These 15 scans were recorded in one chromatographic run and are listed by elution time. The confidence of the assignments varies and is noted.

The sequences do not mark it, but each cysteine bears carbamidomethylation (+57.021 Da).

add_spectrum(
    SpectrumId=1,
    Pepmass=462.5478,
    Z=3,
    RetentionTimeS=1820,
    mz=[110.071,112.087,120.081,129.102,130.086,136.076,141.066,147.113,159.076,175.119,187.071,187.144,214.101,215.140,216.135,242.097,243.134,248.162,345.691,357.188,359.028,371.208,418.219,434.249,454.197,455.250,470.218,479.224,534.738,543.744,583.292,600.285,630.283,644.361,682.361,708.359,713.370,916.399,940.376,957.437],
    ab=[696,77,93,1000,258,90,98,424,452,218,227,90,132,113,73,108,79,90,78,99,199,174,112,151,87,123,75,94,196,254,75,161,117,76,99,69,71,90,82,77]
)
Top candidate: DALEEDSRGEHK - 0.99
Theoretical neutral mass: 1384.6219 Da
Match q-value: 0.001
Observed mass: 1384.622 Da
Residues the ladder does not order: D1-A2, E5-D6, S7-R8, G9-H11
Annotation: [(147.113, "y1"), (713.370, "y6"), (357.188, "y6^2+"), (957.437, "y8"), (479.224, "y8^2+"), (543.744, "y9^2+"), (600.285, "y10^2+"), (187.071, "b2"), (916.399, "b8"), (129.102, "y1-18"), (130.086, "y1-17"), (470.218, "y8-18^2+"), (534.738, "y9-18^2+"), (159.076, "a2"), (215.140, "int LE-28"), (243.134, "int LE"), (110.071, "immonium H"), (112.087, "immonium R-17")]

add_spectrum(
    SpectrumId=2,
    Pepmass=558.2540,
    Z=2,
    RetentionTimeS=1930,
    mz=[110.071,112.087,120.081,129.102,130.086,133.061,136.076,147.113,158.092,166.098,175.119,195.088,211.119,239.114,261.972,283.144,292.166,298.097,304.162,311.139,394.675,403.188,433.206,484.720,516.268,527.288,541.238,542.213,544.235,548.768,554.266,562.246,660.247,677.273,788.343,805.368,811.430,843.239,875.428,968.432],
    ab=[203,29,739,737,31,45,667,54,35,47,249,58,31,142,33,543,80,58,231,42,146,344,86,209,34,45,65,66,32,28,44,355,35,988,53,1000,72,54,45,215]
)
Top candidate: FYKDEEER - 0.99
Theoretical neutral mass: 1114.4931 Da
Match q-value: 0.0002
Observed mass: 1114.493 Da
Residues the ladder does not order: none
Annotation: [(175.119, "y1"), (304.162, "y2"), (433.206, "y3"), (562.246, "y4"), (677.273, "y5"), (805.368, "y6"), (403.188, "y6^2+"), (968.432, "y7"), (484.720, "y7^2+"), (311.139, "b2"), (554.266, "b4"), (158.092, "y1-17"), (544.235, "y4-18"), (660.247, "y5-17"), (788.343, "y6-17"), (394.675, "y6-17^2+"), (283.144, "a2"), (292.166, "int YK"), (112.087, "immonium R-17"), (120.081, "immonium F"), (136.076, "immonium Y")]

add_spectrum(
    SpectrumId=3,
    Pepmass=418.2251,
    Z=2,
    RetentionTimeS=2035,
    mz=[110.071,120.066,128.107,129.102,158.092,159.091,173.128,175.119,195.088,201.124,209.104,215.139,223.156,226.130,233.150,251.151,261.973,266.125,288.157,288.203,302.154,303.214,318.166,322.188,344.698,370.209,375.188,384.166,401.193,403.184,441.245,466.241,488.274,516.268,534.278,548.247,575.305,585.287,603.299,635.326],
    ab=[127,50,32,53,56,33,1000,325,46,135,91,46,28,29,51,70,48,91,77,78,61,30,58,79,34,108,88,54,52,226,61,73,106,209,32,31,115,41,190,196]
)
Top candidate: SIGHAHLT - 0.98
Theoretical neutral mass: 834.4348 Da
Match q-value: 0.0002
Observed mass: 834.436 Da
Residues the ladder does not order: S1-I2, G3-H4
Annotation: [(120.066, "y1"), (233.150, "y2"), (370.209, "y3"), (441.245, "y4"), (635.326, "y6"), (318.166, "y6^2+"), (201.124, "b2"), (466.241, "b5"), (603.299, "b6"), (302.154, "b6^2+"), (215.139, "y2-18"), (585.287, "b6-18"), (173.128, "a2"), (575.305, "a6"), (195.088, "int GH"), (209.104, "int HA"), (223.156, "int HL-28"), (251.151, "int HL"), (266.125, "int GHA"), (322.188, "int AHL"), (403.184, "int GHAH"), (110.071, "immonium H")]

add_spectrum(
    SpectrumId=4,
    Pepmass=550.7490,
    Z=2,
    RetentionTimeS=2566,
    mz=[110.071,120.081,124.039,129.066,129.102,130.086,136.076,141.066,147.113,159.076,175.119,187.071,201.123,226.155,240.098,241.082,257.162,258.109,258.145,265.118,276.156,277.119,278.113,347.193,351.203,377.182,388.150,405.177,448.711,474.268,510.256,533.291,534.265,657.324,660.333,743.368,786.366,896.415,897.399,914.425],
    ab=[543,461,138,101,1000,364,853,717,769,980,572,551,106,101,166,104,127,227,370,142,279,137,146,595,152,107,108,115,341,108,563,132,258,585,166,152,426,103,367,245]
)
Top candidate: GEQEFYAEK - 0.99
Theoretical neutral mass: 1099.4822 Da
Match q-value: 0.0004
Observed mass: 1099.483 Da
Residues the ladder does not order: G1-E2
Annotation: [(147.113, "y1"), (276.156, "y2"), (347.193, "y3"), (510.256, "y4"), (657.324, "y5"), (786.366, "y6"), (914.425, "y7"), (187.071, "b2"), (129.102, "y1-18"), (130.086, "y1-17"), (258.145, "y2-18"), (896.415, "y7-18"), (897.399, "y7-17"), (448.711, "y7-18^2+"), (159.076, "a2"), (240.098, "int EQ-18"), (258.109, "int EQ"), (277.119, "int EF"), (405.177, "int QEF"), (120.081, "immonium F"), (136.076, "immonium Y")]

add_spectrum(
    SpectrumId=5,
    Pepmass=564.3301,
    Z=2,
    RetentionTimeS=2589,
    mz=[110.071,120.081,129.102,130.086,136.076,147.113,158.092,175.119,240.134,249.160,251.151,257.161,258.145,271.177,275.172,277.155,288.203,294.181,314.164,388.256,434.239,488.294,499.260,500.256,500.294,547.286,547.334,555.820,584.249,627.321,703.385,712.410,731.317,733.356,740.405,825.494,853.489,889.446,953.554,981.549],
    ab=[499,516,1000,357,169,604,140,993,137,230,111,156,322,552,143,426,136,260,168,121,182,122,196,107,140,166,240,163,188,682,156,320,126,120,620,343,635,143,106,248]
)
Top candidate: RDVQQILQK - 0.99
Theoretical neutral mass: 1126.6459 Da
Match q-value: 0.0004
Observed mass: 1126.646 Da
Residues the ladder does not order: R1-Q4
Annotation: [(147.113, "y1"), (275.172, "y2"), (388.256, "y3"), (499.260, "b4"), (627.321, "b5"), (314.164, "b5^2+"), (740.405, "b6"), (853.489, "b7"), (981.549, "b8"), (129.102, "y1-18"), (130.086, "y1-17"), (257.161, "y2-18"), (258.145, "y2-17"), (712.410, "a6"), (825.494, "a7"), (953.554, "a8"), (555.820, "precursor-17^2+")]

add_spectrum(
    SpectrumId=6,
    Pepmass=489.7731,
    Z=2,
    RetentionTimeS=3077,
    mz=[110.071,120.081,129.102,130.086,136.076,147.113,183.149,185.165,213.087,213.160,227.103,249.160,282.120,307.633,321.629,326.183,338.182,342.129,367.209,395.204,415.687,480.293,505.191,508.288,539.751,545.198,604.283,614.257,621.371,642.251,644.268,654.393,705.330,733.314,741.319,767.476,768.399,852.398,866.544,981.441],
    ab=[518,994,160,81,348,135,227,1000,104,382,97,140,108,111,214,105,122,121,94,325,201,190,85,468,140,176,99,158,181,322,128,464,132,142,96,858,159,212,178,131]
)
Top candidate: PIALDHGAGK - 0.50; something else - 0.50
Observed mass: 977.532 Da
Annotation: [(147.113, "y1"), (768.399, "y8"), (129.102, "y1-18"), (130.086, "y1-17"), (183.149, "a2"), (110.071, "immonium H")]

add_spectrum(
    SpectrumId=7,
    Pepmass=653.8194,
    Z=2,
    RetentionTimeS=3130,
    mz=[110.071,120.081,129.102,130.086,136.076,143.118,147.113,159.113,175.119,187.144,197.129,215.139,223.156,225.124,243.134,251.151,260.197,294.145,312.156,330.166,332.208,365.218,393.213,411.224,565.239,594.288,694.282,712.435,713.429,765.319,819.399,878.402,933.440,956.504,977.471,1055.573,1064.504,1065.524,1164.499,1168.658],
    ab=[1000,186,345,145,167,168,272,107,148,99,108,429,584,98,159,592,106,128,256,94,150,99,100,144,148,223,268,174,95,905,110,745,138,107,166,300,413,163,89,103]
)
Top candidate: ELSVIAEECTR - 0.99
Theoretical neutral mass: 1305.6235 Da
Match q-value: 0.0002
Observed mass: 1305.624 Da
Residues the ladder does not order: E1-L2, E8-T10
Annotation: [(175.119, "y1"), (565.239, "y4"), (694.282, "y5"), (765.319, "y6"), (878.402, "y7"), (977.471, "y8"), (1064.504, "y9"), (243.134, "b2"), (330.166, "b3"), (225.124, "b2-18"), (312.156, "b3-18"), (411.224, "b4-18"), (215.139, "a2")]

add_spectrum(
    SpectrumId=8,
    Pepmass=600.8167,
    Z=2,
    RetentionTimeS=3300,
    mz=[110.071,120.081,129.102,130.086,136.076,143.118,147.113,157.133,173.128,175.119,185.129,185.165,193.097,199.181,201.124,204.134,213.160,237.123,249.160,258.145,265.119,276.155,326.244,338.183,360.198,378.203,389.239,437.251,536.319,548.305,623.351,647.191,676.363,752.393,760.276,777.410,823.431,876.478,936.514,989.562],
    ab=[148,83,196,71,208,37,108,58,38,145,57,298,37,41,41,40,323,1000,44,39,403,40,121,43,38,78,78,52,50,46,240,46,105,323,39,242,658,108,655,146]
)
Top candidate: TYLAESVVYR - 0.99
Theoretical neutral mass: 1199.6186 Da
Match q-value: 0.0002
Observed mass: 1199.619 Da
Residues the ladder does not order: T1-Y2
Annotation: [(175.119, "y1"), (338.183, "y2"), (437.251, "y3"), (536.319, "y4"), (623.351, "y5"), (752.393, "y6"), (823.431, "y7"), (936.514, "y8"), (265.119, "b2"), (378.203, "b3"), (237.123, "a2"), (157.133, "int LA-28"), (185.129, "int LA"), (136.076, "immonium Y")]

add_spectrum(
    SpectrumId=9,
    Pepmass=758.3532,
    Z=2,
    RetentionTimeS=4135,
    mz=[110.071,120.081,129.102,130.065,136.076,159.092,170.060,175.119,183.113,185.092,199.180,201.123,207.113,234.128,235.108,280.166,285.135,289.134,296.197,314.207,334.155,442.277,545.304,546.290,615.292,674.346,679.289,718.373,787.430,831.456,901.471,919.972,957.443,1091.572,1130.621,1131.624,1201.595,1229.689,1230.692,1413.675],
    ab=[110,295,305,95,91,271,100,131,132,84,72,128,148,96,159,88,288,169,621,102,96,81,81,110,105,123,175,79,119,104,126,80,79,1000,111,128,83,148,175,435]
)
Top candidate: SFLFNDLPM(ox)MER - 0.25; SFLFNDLPMM(ox)ER - 0.20; something else - 0.55
Observed mass: 1514.692 Da
Annotation (top candidate): [(175.119, "y1"), (679.289, "y5"), (235.108, "b2"), (615.292, "y5-64"), (957.443, "y8-64"), (207.113, "a2"), (120.081, "immonium F")]

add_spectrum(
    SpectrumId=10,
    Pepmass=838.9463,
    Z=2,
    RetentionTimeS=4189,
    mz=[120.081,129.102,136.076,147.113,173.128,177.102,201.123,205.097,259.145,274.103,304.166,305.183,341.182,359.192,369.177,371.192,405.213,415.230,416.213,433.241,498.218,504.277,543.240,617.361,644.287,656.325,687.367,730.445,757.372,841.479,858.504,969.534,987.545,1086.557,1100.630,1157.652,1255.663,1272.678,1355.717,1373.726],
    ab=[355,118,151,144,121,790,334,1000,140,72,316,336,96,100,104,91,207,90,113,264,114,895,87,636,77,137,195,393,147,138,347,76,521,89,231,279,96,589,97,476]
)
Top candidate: GFVTN(deam)GLEQIIAQGTK - 0.99
Theoretical neutral mass: 1675.8781 Da
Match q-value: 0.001
Observed mass: 1675.878 Da
Residues the ladder does not order: G1-F2, G14-T15
Annotation: [(147.113, "y1"), (305.183, "y3"), (433.241, "y4"), (504.277, "y5"), (617.361, "y6"), (730.445, "y7"), (858.504, "y8"), (987.545, "y9"), (1100.630, "y10"), (1157.652, "y11"), (1272.678, "y12"), (1373.726, "y13"), (687.367, "y13^2+"), (205.097, "b2"), (304.166, "b3"), (405.213, "b4"), (129.102, "y1-18"), (415.230, "y4-18"), (416.213, "y4-17"), (841.479, "y8-17"), (969.534, "y9-18"), (1255.663, "y12-17"), (1355.717, "y13-18"), (177.102, "a2"), (173.128, "int VT-28"), (201.123, "int VT"), (274.103, "int TN(deam)G"), (371.192, "int LEQ"), (120.081, "immonium F")]

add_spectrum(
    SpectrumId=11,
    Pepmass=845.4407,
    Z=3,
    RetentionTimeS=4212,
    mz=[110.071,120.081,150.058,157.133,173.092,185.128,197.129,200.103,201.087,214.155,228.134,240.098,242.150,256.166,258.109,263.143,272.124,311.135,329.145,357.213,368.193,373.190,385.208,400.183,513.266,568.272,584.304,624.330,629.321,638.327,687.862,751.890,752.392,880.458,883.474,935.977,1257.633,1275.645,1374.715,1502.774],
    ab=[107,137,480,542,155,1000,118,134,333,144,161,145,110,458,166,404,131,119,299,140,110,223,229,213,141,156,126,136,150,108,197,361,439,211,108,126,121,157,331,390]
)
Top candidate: LAAEQASVPVALHLDHGTSFVQIM - 0.90
Theoretical neutral mass: 2533.2999 Da
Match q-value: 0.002
Observed mass: 2533.300 Da
Residues the ladder does not order: L1-A2, S7-Q22
Annotation: [(150.058, "y1"), (263.143, "y2"), (185.128, "b2"), (256.166, "b3"), (385.208, "b4"), (513.266, "b5"), (584.304, "b6"), (373.190, "y3-18"), (752.392, "b8-18"), (157.133, "a2"), (357.213, "a4"), (173.092, "int AE-28"), (197.129, "int VP"), (200.103, "int QA"), (201.087, "int AE"), (214.155, "int QI-28"), (228.134, "int VQ"), (240.098, "int EQ-18"), (242.150, "int QI"), (258.109, "int EQ"), (272.124, "int AAE"), (311.135, "int AEQ-18"), (329.145, "int AEQ"), (400.183, "int AAEQ"), (110.071, "immonium H"), (120.081, "immonium F")]

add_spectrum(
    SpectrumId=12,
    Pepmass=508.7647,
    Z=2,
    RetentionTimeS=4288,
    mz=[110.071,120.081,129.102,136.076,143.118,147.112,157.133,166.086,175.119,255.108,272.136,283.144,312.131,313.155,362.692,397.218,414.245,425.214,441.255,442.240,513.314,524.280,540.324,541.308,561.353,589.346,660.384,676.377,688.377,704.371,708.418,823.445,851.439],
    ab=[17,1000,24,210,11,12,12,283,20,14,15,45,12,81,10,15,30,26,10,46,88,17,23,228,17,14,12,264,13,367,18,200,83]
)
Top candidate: DRGIVYFF - 0.99
Theoretical neutral mass: 1015.5127 Da
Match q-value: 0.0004
Observed mass: 1015.515 Da
Residues the ladder does not order: D1-R2, G3-I4
Annotation: [(166.086, "y1"), (313.155, "y2"), (272.136, "b2"), (442.240, "b4"), (541.308, "b5"), (704.371, "b6"), (851.439, "b7"), (255.108, "b2-17"), (312.131, "b3-17"), (425.214, "b4-17"), (524.280, "b5-17"), (414.245, "a4"), (513.314, "a5"), (676.377, "a6"), (823.445, "a7"), (120.081, "immonium F"), (136.076, "immonium Y")]

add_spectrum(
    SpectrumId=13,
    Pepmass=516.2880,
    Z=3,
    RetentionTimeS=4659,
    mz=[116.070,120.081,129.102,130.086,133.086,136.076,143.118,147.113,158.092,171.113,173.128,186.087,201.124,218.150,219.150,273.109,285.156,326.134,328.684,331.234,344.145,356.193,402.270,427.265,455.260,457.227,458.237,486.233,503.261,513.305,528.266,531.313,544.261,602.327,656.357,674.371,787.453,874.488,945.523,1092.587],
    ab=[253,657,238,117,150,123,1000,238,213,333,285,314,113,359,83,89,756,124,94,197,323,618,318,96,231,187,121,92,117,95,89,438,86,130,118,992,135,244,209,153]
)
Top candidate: AVNAVFASIE(me)EALAK - 0.90
Theoretical neutral mass: 1545.8403 Da
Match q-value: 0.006
Observed mass: 1545.842 Da
Residues the ladder does not order: A1-V2
Annotation: [(147.113, "y1"), (218.150, "y2"), (331.234, "y3"), (402.270, "y4"), (531.313, "y5"), (674.371, "y6"), (787.453, "y7"), (874.488, "y8"), (945.523, "y9"), (1092.587, "y10"), (171.113, "b2"), (285.156, "b3"), (356.193, "b4"), (455.260, "b5"), (602.327, "b6"), (129.102, "y1-18"), (130.086, "y1-17"), (201.124, "y2-17"), (513.305, "y5-18"), (656.357, "y6-18"), (328.684, "y6-18^2+"), (143.118, "a2"), (427.265, "a5"), (158.092, "int NA-28"), (186.087, "int NA"), (273.109, "int E(me)E"), (326.134, "int E(me)EA-18"), (344.145, "int E(me)EA"), (457.227, "int IE(me)EA"), (120.081, "immonium F")]

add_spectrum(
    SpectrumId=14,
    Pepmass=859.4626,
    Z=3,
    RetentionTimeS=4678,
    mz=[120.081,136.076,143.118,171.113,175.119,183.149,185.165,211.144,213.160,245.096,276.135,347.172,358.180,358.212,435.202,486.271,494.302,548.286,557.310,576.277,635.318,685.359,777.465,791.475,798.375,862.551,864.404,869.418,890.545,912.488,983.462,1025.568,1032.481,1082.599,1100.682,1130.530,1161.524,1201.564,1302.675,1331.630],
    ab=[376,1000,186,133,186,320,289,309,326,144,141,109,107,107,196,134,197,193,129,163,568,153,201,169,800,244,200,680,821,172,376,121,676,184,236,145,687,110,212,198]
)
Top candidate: VPDRVPLIPIFQAFPFYHYGVT - 0.90
Theoretical neutral mass: 2575.3628 Da
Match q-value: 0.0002
Observed mass: 2575.366 Da
Residues the ladder does not order: V1-L7, F11-Q12, P15-Y17, H18-T22
Annotation: [(576.277, "y5"), (983.462, "y8"), (1130.530, "y9"), (1201.564, "y10"), (777.465, "b7"), (890.545, "b8"), (494.302, "b9^2+"), (1100.682, "b10"), (862.551, "a8"), (347.172, "int FQA"), (358.212, "int PIF"), (486.271, "int PIFQ"), (557.310, "int PIFQA"), (120.081, "immonium F"), (136.076, "immonium Y")]

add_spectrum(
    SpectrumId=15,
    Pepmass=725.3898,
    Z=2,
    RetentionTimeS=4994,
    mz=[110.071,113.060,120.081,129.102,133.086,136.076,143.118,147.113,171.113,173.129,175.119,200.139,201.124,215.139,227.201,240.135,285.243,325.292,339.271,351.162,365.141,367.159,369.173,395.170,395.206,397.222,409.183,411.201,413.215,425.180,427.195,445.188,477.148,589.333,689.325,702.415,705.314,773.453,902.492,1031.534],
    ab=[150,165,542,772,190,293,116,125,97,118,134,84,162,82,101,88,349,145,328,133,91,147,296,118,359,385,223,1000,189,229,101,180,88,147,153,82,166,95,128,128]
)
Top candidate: FASIEEALAKNEK - 0.90
Theoretical neutral mass: 1448.7511 Da
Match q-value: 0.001
Observed mass: 1448.765 Da
Residues the ladder does not order: F1-I4, A9-E12
Annotation: [(147.113, "y1"), (589.333, "y5"), (702.415, "y6"), (773.453, "y7"), (902.492, "y8"), (1031.534, "y9"), (129.102, "y1-18"), (120.081, "immonium F")]

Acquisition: For digestion, trypsin was used. For these measurements the instrument was Orbitrap Exploris 480 and fragmentation was done by HCD.